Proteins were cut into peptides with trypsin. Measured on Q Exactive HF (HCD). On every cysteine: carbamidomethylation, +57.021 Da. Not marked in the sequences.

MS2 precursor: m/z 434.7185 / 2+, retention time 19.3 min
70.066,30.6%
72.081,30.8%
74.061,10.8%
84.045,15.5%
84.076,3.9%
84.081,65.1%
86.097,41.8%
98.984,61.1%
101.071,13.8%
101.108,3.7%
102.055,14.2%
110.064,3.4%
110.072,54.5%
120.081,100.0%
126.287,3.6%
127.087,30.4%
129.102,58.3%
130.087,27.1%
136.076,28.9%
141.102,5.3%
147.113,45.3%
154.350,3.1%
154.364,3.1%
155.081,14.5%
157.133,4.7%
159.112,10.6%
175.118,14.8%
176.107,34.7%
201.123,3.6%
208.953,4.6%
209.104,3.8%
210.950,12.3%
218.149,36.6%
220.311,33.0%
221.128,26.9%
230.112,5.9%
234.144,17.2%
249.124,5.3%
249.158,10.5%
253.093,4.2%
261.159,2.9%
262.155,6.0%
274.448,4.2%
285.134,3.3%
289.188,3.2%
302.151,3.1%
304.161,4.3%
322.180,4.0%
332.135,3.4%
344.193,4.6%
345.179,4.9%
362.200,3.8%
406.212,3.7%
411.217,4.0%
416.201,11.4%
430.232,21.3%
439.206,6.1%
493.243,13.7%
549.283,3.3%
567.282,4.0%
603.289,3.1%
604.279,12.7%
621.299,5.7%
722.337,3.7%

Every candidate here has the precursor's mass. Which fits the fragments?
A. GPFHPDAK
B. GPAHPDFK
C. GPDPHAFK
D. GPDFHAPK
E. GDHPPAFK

Choose A, GPFHPDAK.

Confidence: almost certain
Peak assignments: {"70.07": "imm P", "84.08": "imm K-NH3", "101.11": "imm K", "110.07": "imm H", "120.08": "imm F", "127.09": "a(2)", "129.10": "y(1)-H2O", "130.09": "y(1)-NH3", "147.11": "y(1)", "155.08": "b(2)", "201.12": "y(2)-NH3", "218.15": "y(2)", "302.15": "b(3)", "406.21": "y(7)++", "430.23": "y(4)", "439.21": "b(4)", "549.28": "y(5)-H2O", "567.28": "y(5)", "722.34": "b(7)"}